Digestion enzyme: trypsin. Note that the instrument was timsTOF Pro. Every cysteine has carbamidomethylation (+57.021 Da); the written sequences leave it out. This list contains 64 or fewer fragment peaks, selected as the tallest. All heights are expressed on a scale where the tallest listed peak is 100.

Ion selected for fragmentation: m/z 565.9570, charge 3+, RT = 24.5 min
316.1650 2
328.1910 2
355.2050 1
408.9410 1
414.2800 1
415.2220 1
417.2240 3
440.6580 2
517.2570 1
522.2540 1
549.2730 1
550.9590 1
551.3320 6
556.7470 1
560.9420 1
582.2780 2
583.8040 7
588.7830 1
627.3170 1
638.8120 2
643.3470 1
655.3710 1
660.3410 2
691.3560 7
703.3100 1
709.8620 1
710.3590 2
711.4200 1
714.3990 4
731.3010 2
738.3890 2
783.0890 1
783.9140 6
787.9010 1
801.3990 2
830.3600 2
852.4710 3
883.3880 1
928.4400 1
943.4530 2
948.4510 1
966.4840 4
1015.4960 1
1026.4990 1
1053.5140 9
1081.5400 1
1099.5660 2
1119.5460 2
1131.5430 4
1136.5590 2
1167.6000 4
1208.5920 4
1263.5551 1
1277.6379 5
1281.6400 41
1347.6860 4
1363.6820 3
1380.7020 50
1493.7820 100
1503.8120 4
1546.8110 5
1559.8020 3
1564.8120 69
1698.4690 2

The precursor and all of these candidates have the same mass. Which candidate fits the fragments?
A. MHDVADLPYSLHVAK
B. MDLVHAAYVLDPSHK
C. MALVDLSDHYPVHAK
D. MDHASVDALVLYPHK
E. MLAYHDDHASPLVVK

C: MALVDLSDHYPVHAK. Matched ions (b and y): 1 for A, 1 for B, 12 for C, 1 for D and 3 for E.

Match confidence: 99%
What each peak is:
mz,ion
316.17,b3
328.19,int LVD
355.21,y3
415.22,int VDLS
551.33,y5
583.80,y10++
643.35,b6
714.40,y6
738.39,y13-H2O++
948.45,y8-H2O
966.48,y8
1053.51,y9
1281.64,y11
1363.68,y12-NH3
1380.70,y12
1493.78,y13
1546.81,y14-H2O
1564.81,y14